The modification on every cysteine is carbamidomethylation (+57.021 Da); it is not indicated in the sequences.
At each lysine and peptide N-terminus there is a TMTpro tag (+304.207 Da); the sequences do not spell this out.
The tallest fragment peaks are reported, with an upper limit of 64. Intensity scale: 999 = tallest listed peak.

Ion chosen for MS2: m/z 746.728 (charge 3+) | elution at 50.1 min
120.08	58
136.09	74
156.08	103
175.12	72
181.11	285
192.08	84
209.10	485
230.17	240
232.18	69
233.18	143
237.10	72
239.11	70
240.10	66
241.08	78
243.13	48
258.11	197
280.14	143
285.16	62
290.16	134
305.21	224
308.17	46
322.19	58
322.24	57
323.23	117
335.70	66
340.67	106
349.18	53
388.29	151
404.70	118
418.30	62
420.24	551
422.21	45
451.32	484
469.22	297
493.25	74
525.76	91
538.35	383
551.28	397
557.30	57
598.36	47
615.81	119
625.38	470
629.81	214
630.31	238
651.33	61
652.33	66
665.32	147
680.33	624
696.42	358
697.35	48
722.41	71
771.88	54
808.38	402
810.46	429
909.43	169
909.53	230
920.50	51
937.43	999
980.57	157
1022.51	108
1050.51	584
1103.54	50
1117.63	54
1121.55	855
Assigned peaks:
- 181.11: internal-AH-CO
- 209.10: internal-AH
- 240.10: internal-EQ-H2O
- 243.13: internal-EL
- 258.11: internal-EQ
- 280.14: internal-AHA
- 285.16: internal-AVN
- 305.21: whole tag
- 308.17: internal-HAV
- 322.19: internal-LAH
- 420.24: b1
- 422.21: internal-HAVN
- 451.32: y1
- 538.35: y2
- 551.28: b2
- 625.38: y3
- 629.81: b8²⁺
- 630.31: b8²⁺ isotope
- 652.33: a3
- 665.32: b9²⁺
- 680.33: b3
- 696.42: y4
- 771.88: b11²⁺
- 808.38: b4
- 810.46: y5
- 909.43: a5
- 909.53: y6
- 937.43: b5
- 980.57: y7
- 1022.51: a6
- 1050.51: b6
- 1103.54: b7-H2O
- 1117.63: y8
- 1121.55: b7
Candidate: DMEQELAHAVNASSK
Reliability: very high, 99%
Alternatives: none in contention
Modified residues: only the fixed ones
Elemental formula: C82[13C]14H158N22[15N]4O32S
Calculated mass: 2237.1607 Da
Intensity explained: 77%
Order not fixed by the main ion series: none

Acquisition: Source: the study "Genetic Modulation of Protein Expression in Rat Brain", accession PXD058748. Organism: Rattus norvegicus. Conditions of this sample: material: whole brain. The digest was prepared with trypsin. Instrument: Orbitrap Fusion, HCD.